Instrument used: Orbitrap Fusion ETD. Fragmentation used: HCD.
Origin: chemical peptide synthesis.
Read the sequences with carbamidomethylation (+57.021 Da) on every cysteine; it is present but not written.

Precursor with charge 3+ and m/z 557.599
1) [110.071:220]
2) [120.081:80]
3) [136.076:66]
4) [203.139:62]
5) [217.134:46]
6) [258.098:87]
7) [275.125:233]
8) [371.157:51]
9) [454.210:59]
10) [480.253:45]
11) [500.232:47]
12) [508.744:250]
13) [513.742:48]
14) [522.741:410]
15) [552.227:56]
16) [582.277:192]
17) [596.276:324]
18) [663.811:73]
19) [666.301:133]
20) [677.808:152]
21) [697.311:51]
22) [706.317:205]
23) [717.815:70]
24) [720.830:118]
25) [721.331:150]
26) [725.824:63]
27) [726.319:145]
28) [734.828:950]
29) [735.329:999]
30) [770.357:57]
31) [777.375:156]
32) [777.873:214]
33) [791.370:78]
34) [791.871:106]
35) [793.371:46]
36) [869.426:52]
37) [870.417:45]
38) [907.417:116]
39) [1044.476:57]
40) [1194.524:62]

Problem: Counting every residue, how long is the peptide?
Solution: It has 14 residues.

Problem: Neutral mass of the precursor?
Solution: Subtract 1.00728 from the m/z and multiply the result by 3: 1669.775 Da.

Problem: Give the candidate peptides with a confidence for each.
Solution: HHNYLQNHFYGGLA [99%]

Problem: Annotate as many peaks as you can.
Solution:
m/z 110.071: imm. H
m/z 120.081: imm. F
m/z 136.076: imm. Y
m/z 203.139: y2
m/z 275.125: b2
m/z 371.157: b3-H2O
m/z 454.210: b7++
m/z 522.741: b8++
m/z 552.227: b4
m/z 596.276: b9++
m/z 677.808: b10++
m/z 697.311: b11-H2O++
m/z 706.317: b11++
m/z 725.824: b12-H2O++
m/z 726.319: b12-NH3++
m/z 734.828: b12++
m/z 735.329: b12++ 13C
m/z 791.370: b13++
m/z 791.871: b13++ 13C
m/z 793.371: b6
m/z 907.417: b7
m/z 1044.476: b8

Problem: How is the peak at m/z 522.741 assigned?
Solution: The peak at m/z 522.741 is the ion b8++, which here means the first 8 residues (HHNYLQNH), charge 2+.

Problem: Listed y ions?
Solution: y2.

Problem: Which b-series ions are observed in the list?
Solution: b2, b4, b6, b7, b8, b9, b10, b11, b12 and b13.